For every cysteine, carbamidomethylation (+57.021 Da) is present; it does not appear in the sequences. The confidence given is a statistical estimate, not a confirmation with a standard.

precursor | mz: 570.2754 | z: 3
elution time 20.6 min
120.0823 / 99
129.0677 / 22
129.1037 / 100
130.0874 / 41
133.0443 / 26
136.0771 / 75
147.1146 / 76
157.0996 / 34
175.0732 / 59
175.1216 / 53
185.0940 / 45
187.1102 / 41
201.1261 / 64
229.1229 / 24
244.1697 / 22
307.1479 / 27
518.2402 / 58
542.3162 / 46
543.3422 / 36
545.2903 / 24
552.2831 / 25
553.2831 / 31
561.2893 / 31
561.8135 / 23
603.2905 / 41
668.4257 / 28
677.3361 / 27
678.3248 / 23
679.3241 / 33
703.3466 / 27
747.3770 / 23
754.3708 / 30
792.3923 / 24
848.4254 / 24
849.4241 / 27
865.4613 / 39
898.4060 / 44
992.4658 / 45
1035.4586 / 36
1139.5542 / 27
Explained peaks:
m/z 129.1037: y1-H2O
m/z 130.0874: y1-NH3
m/z 133.0443: immonium C(cam)
m/z 136.0771: immonium Y
m/z 147.1146: y1
m/z 175.0732: a2
m/z 307.1479: y2
m/z 518.2402: y8^2
m/z 603.2905: y10^2
m/z 703.3466: y12^2
m/z 898.4060: y7
m/z 1035.4586: y8
Matches:
#1 DSTTVAVHGEEIYCK (prob. 90%)
Mods: only the fixed ones; Formula: C72H113N19O27S; Calculated monoisotopic mass: 1707.7774 Da; Precursor error: +15.8 ppm; Matched intensity: 39%; Cleavages seen: 6 of 14; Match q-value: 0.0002; Source protein: Cysteine and glycine-rich protein 1 (CSRP1, P21291); Precursor neutral mass: 1707.804 Da; Residues the ladder does not order: D1-T3, T4-V5, A6-V7, G9-Y13

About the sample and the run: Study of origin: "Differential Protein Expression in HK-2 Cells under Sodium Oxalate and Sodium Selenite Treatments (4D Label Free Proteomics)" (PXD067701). Source organism: Homo sapiens. Human proximal tubular HK-2 cells were exposed to sodium oxalate (with sodium selenite also studied) to investigate oxalate-induced injury and ferroptosis by label-free proteomics. These runs hold untreated HK-2 cells and sodium oxalate-treated cells, three replicates each. Experimental condition: strain: HK-2; material: cells. The protease used was trypsin. Instrument and fragmentation method: Q Exactive, HCD.